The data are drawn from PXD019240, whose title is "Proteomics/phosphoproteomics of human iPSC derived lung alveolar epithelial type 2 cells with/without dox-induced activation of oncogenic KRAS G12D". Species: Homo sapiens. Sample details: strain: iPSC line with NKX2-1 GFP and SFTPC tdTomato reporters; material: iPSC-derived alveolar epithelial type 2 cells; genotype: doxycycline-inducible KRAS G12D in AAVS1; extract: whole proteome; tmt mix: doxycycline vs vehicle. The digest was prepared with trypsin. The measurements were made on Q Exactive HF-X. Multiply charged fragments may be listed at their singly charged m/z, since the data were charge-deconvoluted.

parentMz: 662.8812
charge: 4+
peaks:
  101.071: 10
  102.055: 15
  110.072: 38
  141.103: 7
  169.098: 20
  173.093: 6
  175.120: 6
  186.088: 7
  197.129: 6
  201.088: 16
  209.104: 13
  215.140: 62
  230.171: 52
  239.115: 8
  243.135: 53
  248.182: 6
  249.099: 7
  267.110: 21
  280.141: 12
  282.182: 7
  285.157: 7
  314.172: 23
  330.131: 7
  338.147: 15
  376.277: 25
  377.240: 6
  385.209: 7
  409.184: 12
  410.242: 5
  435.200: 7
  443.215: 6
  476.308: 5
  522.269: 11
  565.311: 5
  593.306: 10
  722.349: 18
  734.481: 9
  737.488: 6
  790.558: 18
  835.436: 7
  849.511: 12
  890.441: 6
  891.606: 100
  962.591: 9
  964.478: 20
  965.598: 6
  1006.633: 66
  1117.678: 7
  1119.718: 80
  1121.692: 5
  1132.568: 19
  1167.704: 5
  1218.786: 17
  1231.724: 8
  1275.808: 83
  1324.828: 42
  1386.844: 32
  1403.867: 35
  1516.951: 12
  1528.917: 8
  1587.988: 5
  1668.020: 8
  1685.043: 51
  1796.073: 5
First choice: LEAELAAHEPAIQGVLDTGK(+229.16)K(+229.16) - 0.99
Elemental formula: C112[13C]8H200N28[15N]2O36
Precursor error: +0.2 ppm
Bond coverage: 15 of 20
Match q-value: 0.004
Organism: Homo sapiens
Order not shown by the fragments: L1-E2, L5-H8, G19-K20
What each peak is: 101.071 = immonium Q, 102.055 = immonium E, 110.072 = immonium H, 141.103 = int. PA-CO, 169.098 = int. PA, 173.093 = int. EA-CO, 186.088 = int. QG, 201.088 = int. EA, 209.104 = int. AH, 215.140 = a2, 230.171 = whole tag, 239.115 = int. HE-CO, 243.135 = b2, 249.099 = int. HE-H2O, 267.110 = int. HE, 280.141 = int. AAH, 282.182 = int. PAI, 285.157 = int. QGV, 314.172 = b3, 330.131 = int. EAE, 338.147 = int. AHE, 376.277 = y1, 385.209 = int. AELA, 409.184 = int. AAHE, 410.242 = int. PAIQ, 435.200 = int. AHEP, 443.215 = b4, 522.269 = b10-H2O++, 790.558 = y3, 835.436 = b8, 891.606 = y4, 964.478 = b9, 1006.633 = y5, 1119.718 = y6, 1132.568 = b11, 1218.786 = y7, 1275.808 = y8, 1386.844 = y9-NH3, 1403.867 = y9, 1516.951 = y10, 1587.988 = y11, 1668.020 = y12-NH3, 1685.043 = y12, 1796.073 = y13-H2O